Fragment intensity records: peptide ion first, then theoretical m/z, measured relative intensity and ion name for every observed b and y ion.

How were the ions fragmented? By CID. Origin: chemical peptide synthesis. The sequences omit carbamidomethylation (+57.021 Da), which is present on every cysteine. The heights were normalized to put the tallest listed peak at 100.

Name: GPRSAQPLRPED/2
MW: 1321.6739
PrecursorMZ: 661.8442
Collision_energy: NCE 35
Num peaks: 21
263.087 2 y2
311.183 7 b3
347.685 3 b7^2
360.140 16 y3
398.215 3 b4
404.227 4 b8^2
469.252 9 b5
482.278 81 b9^2
516.241 8 y4
530.804 9 b10^2
584.807 16 y10^2
595.325 100 b11^2
597.310 36 b6
629.325 6 y5
633.333 9 y11^2
726.378 47 y6
807.447 16 b8
854.437 6 y7
925.474 10 y8
963.548 4 b9
1012.506 33 y9

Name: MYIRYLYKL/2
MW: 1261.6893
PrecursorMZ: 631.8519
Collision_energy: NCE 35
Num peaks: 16
260.197 10 y2
295.111 5 b2
408.195 1 b3
423.260 9 y3
484.800 5 y7^2
502.257 1 b7^2
536.344 3 y4
564.296 6 b4
566.332 12 y8^2
699.408 3 y5
727.360 4 b5
840.444 48 b6
855.509 5 y6
968.593 9 y7
1003.507 100 b7
1131.656 7 y8

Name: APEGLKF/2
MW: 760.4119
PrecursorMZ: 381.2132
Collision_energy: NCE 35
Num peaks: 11
166.086 72 y1
169.097 47 b2
294.181 20 y2
298.140 38 b3
345.695 2 y6^2
355.161 16 b4
407.265 4 y3
464.287 32 y4
468.245 71 b5
593.329 100 y5
596.340 70 b6

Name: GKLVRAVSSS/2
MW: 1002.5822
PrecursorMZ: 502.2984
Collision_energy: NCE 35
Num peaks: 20
186.124 32 b2
193.082 8 y2
280.114 14 y3
299.208 18 b3
313.211 1 b6^2
362.745 15 b7^2
379.182 2 y4
398.276 12 b4
406.261 27 b8^2
409.740 4 y8^2
450.219 50 y5
473.788 7 y9^2
554.377 14 b5
606.321 29 y6
625.414 9 b6
705.389 57 y7
724.483 80 b7
811.515 15 b8
818.473 100 y8
898.547 5 b9

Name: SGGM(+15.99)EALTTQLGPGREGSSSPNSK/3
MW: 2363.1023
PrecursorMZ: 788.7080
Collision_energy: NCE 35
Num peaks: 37
348.188 1 y3
349.118 5 b4
382.183 1 y8^2
445.241 3 y4
478.160 6 b5
524.755 5 y10^2
532.273 5 y5
549.197 10 b6
553.265 1 y11^2
601.792 40 y12^2
619.305 2 y6
630.302 61 y13^2
662.281 11 b7
686.844 19 y14^2
706.337 4 y7
736.862 6 b15^2
750.874 20 y15^2
763.358 19 y8
801.398 35 y16^2
851.921 100 y17^2
864.377 4 b9
873.410 3 b18^2
892.401 6 y9
908.463 94 y18^2
916.926 5 b19^2
943.982 68 y19^2
960.442 2 b20^2
992.435 7 b10
1008.968 54 b21^2
1065.990 5 b22^2
1082.021 4 y21^2
1105.519 11 b11
1109.506 2 b23^2
1110.532 5 y22^2
1139.042 1 y23^2
1162.541 6 b12
1316.615 2 b14

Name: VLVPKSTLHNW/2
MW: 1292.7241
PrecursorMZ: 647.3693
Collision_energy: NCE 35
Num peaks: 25
205.097 3 y1
213.160 29 b2
269.192 2 b5^2
312.228 18 b3
319.140 10 y2
419.773 1 b8^2
443.233 12 y7^2
456.199 10 y3
488.303 8 b9^2
491.759 93 y8^2
537.376 10 b5
541.293 36 y9^2
545.324 85 b10^2
569.283 6 y4
597.835 11 y10^2
624.408 15 b6
670.331 3 y5
725.456 2 b7
757.363 10 y6
838.540 9 b8
885.458 5 y7
975.599 19 b9
982.510 100 y8
1081.579 10 y9
1089.641 4 b10

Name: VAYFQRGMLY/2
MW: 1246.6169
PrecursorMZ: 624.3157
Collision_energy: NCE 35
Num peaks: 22
182.081 5 y1
295.165 32 y2
334.176 8 b3
383.206 1 b6^2
384.197 1 y6^2
426.206 2 y3
477.237 17 b8^2
481.245 5 b4
483.227 4 y4
533.779 100 b9^2
539.263 56 y8^2
574.781 4 y9^2
609.303 6 b5
639.328 9 y5
765.404 13 b6
767.387 15 y6
822.426 4 b7
914.455 21 y7
953.466 63 b8
1066.550 26 b9
1077.519 20 y8
1148.556 2 y9

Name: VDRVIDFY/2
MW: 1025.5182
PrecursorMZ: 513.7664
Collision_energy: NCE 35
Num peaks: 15
182.081 38 y1
215.103 2 b2
235.640 1 b4^2
329.150 35 y2
371.204 5 b3
423.229 17 b7^2
444.177 20 y3
470.272 10 b4
557.261 4 y4
583.356 67 b5
656.329 3 y5
698.383 44 b6
812.430 4 y6
845.452 100 b7
927.457 1 y7

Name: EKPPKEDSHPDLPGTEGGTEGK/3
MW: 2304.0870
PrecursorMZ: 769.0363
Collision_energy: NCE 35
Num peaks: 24
466.720 4 y10^2
523.262 2 y11^2
548.267 3 y6
629.302 21 y13^2
630.796 5 b11^2
677.310 7 y7
687.338 7 b12^2
697.831 2 y14^2
735.865 3 b13^2
741.347 44 y15^2
798.860 2 y16^2
824.415 9 b7
835.379 3 y9
863.382 2 y17^2
879.421 1 b16^2
927.429 3 y18^2
932.432 31 y10
975.956 10 y19^2
1024.482 100 y20^2
1045.516 9 y11
1048.506 5 b9
1051.487 2 b20^2
1079.998 2 b21^2
1257.596 10 y13

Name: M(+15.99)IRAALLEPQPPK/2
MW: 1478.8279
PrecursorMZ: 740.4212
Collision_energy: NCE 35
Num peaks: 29
244.166 9 y2
341.218 82 y3
393.239 1 b7^2
417.228 2 b3
469.277 2 y4
488.265 2 b4
506.286 1 b9^2
532.311 2 y10^2
559.302 3 b5
566.330 40 y5
570.316 3 b10^2
610.362 4 y11^2
618.842 6 b11^2
666.904 5 y12^2
667.368 4 b12^2
672.386 7 b6
695.372 18 y6
785.470 11 b7
808.456 4 y7
914.513 75 b8
921.540 5 y8
992.578 4 y9
1011.566 3 b9
1063.615 4 y10
1139.624 100 b10
1219.716 2 y11
1236.677 2 b11
1332.800 2 y12
1333.730 1 b12

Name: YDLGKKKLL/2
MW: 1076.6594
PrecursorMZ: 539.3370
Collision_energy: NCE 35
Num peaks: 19
245.186 11 y2
251.192 7 y4^2
279.098 16 b2
343.750 7 y6^2
373.281 11 y3
392.182 9 b3
400.292 100 y7^2
417.248 17 b7^2
449.203 4 b4
457.805 24 y8^2
473.790 72 b8^2
501.376 9 y4
577.298 3 b5
629.471 5 y5
686.492 20 y6
705.393 5 b6
799.576 15 y7
833.488 11 b7
946.572 3 b8

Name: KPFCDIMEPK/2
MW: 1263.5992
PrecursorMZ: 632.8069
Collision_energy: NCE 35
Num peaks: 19
226.155 15 b2
244.166 45 y2
373.208 13 y3
446.699 3 y7^2
504.249 8 y4
511.228 2 b8^2
520.233 9 y8^2
533.254 3 b4
559.754 7 b9^2
568.759 42 y9^2
617.333 31 y5
648.281 13 b5
732.360 6 y6
761.365 6 b6
892.390 30 y7
1021.448 100 b8
1039.459 26 y8
1118.501 3 b9
1136.511 38 y9

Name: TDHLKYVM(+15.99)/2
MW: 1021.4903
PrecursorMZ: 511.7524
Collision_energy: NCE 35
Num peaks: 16
166.053 5 y1
217.082 1 b2
265.122 3 y2
354.141 8 b3
379.695 1 b6^2
403.715 100 y6^2
428.185 4 y3
429.229 6 b7^2
461.229 11 y7^2
467.225 8 b4
556.280 12 y4
595.320 4 b5
669.364 21 y5
758.383 3 b6
806.423 6 y6
857.452 16 b7